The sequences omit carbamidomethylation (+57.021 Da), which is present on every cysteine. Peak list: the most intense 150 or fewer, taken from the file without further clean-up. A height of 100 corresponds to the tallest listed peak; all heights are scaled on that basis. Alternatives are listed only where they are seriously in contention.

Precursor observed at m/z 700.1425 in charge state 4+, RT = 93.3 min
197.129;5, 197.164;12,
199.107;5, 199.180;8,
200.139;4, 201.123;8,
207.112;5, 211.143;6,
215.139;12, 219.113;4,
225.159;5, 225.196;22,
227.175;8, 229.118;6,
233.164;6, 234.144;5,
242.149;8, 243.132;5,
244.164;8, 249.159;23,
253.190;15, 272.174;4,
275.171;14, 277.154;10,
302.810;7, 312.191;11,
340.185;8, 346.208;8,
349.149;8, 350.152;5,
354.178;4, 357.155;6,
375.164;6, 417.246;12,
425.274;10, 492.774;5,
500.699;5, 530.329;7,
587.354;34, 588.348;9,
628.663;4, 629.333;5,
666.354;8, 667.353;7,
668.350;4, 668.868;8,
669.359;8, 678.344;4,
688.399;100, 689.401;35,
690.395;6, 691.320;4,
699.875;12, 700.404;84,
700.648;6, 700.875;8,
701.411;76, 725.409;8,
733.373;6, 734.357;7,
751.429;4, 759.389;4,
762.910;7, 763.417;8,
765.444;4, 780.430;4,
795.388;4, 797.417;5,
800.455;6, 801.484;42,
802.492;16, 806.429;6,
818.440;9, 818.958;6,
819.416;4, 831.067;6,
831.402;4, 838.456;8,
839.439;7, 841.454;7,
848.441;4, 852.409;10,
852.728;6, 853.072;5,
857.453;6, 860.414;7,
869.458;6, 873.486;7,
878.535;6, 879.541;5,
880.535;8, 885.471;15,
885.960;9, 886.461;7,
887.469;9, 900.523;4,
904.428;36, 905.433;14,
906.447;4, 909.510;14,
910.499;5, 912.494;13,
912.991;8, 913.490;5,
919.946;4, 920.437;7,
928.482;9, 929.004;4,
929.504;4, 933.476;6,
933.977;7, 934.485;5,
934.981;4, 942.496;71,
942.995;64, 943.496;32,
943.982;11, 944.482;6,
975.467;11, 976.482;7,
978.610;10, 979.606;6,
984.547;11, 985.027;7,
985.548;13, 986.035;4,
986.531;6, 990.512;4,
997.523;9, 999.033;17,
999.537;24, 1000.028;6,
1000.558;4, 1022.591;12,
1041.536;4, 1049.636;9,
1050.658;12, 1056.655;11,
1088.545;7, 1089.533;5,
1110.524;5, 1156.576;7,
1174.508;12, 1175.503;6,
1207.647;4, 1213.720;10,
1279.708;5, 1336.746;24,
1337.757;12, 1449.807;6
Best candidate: [Delta:H(2)C(2)]-ILESDRKEPLFGISTGNIITGLAAGAK
Confidence: moderate, 80%
Precursor neutral mass: 2796.541 Da
Assigned peaks:
275.17 → y(3)
346.21 → y(4)
417.25 → y(5)
530.33 → y(6)
587.35 → y(7)
688.40 → y(8)
801.48 → y(9)
253.19 → b(2)
997.52 → b(8)
1207.65 → b(10)
762.91 → b(13)^2
806.43 → b(14)^2
885.47 → b(16)^2
942.50 → b(17)^2
628.66 → b(17)^3
999.03 → b(18)^2
666.35 → b(18)^3
200.14 → y(2)-H2O
201.12 → y(2)-NH3
1336.75 → b(11)-H2O
668.87 → b(11)-H2O^2
669.36 → b(11)-NH3^2
848.44 → b(15)-NH3^2
933.48 → b(17)-H2O^2
990.51 → b(18)-NH3^2
225.20 → a(2)
197.13 → internal IT-H2O
199.18 → internal II-CO
211.14 → internal PL
215.14 → internal IT
227.18 → internal II
242.15 → internal GLA
243.13 → internal LE
340.19 → internal EPL
689.40 → y(8) isotope
763.42 → b(13)^2 isotope
802.49 → y(9) isotope
933.98 → b(17)-H2O^2 isotope
934.49 → b(17)-H2O^2 2nd isotope
934.98 → b(17)-H2O^2 3rd isotope
943.00 → b(17)^2 isotope
943.50 → b(17)^2 2nd isotope
999.54 → b(18)^2 isotope
1337.76 → b(11)-H2O isotope

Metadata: The sample material stems from Mus musculus. Conditions of this sample: strain: C57BL/6; material: jejunum enterocytes. Peptides were generated by digestion with trypsin. These are HCD spectra.